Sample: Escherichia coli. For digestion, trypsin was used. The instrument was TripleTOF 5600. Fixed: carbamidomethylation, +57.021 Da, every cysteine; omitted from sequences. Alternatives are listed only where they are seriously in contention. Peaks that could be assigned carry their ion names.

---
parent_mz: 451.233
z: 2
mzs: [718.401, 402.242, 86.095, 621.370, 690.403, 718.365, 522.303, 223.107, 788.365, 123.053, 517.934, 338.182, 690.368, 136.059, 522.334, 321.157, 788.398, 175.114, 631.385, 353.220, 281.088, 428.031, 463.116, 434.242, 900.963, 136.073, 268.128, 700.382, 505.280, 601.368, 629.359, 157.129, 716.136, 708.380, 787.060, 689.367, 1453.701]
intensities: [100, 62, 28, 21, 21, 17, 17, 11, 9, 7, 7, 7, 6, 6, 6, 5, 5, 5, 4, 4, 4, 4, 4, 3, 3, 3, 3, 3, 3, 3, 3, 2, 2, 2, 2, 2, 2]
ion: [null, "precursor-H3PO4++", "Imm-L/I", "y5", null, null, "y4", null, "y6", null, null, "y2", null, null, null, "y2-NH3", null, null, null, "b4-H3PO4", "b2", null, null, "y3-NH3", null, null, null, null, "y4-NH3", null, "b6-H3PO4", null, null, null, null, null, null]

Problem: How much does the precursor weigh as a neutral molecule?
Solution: From (m/z − 1.00728) × 2 we get 900.451 Da.

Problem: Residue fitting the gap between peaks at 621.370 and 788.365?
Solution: That is a gap of 166.995, so it matches serine (S) with phosphorylation (residue mass 166.998).

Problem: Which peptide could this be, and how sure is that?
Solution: IS(ph)VALYR
Chance of being right: 99%

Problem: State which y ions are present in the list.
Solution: y2, y4, y5 and y6.

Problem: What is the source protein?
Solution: NADPH-dependent 7-cyano-7-deazaguanine reductase (queF, Q46920), residues 127 to 133.

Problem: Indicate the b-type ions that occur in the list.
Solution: b2.

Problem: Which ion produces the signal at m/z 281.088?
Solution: m/z 281.088 is assigned as b2, that is, the first 2 residues (IS), charge 1+.